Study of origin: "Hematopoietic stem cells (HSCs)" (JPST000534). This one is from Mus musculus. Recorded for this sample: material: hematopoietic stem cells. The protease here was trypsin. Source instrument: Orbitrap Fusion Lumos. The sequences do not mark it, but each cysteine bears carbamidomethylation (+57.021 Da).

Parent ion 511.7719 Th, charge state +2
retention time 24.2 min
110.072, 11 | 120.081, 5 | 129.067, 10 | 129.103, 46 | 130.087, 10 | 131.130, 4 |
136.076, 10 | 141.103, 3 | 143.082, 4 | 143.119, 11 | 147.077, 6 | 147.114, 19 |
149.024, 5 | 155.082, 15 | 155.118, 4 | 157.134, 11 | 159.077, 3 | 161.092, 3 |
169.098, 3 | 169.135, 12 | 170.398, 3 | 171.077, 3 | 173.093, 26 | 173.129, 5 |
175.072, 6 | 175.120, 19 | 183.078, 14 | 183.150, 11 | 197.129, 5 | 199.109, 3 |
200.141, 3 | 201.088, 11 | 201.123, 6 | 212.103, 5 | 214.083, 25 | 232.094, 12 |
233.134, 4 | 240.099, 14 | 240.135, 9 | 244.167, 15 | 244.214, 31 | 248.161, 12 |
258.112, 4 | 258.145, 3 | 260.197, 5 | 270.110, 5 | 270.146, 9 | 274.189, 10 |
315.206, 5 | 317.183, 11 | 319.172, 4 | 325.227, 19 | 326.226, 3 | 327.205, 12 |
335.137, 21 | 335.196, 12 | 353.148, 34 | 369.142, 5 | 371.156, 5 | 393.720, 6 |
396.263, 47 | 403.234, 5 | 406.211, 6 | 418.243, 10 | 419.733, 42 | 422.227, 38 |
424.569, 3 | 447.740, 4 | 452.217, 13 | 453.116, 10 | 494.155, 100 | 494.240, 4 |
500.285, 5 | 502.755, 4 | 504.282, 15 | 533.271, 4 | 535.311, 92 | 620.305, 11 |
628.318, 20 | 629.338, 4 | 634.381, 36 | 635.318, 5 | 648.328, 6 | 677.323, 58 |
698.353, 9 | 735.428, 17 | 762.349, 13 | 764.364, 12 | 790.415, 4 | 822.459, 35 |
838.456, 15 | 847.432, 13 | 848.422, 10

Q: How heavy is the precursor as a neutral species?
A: 1021.529 Da; that is (m/z − 1.00728) times 2.

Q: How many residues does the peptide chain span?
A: Residues: 10.

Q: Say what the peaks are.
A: y1 at 147.11, y2 at 248.16, y3 at 335.20, y4 at 422.23, y5 at 535.31, y6 at 634.38, y7 at 735.43, y8 at 822.46, b2 at 201.09, y1-H2O at 129.10, y1-NH3 at 130.09, y3-H2O at 317.18, b2-H2O at 183.08, b3-H2O at 270.11, b4-H2O at 371.16, a2 at 173.09

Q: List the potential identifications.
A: EASTVLSSTK 99%

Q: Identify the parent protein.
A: Myeloid cell nuclear differentiation antigen-like protein (Mndal, D0QMC3), residues 508 to 517; it is shared, with other genes numbering 1.

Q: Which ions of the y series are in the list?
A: y1, y2, y3, y4, y5, y6, y7 and y8.